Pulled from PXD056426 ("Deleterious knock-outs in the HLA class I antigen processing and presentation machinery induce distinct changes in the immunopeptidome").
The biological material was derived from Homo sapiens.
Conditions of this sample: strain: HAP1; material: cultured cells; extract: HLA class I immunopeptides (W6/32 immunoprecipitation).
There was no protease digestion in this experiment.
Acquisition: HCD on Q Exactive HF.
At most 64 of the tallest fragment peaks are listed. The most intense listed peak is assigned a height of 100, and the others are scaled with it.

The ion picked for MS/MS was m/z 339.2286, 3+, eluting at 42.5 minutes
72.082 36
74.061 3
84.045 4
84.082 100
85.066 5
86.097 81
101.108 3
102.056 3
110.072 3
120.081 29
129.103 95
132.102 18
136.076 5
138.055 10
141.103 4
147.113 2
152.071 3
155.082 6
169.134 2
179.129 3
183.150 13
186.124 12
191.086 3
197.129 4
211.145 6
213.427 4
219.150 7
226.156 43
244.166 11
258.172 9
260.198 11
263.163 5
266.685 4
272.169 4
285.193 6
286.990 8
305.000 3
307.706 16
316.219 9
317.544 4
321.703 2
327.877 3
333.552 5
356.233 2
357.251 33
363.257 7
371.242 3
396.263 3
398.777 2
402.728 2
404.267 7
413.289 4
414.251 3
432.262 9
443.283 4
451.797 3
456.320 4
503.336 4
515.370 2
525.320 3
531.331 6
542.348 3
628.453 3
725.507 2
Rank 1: KVGKFVPKI - firm, 99%
Theoretical neutral mass: 1014.6590 Da
Mass error: +4.9 ppm
Share of listed intensity explained: 50%
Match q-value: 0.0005
Protein match: Protein FAM83H (FAM83H, Q6ZRV2)
Protein positions: 1163-1171
Order not shown by the fragments: K1-G3
Matched peaks: 84.082 imm. K-NH3; 86.097 imm. L/I; 72.082 imm. V; 357.251 y3; 120.081 imm. F; 132.102 y1; 260.198 y2; 432.262 VGKF internal; 211.145 b2-NH3; 285.193 b3; 333.552 p-NH3 3+; 272.169 b5-NH3 2+; 456.320 y4; 413.289 b4; 179.129 y3 2+; 101.108 a1; 542.348 b5-H2O; 396.263 b4-NH3; 321.703 b6-NH3 2+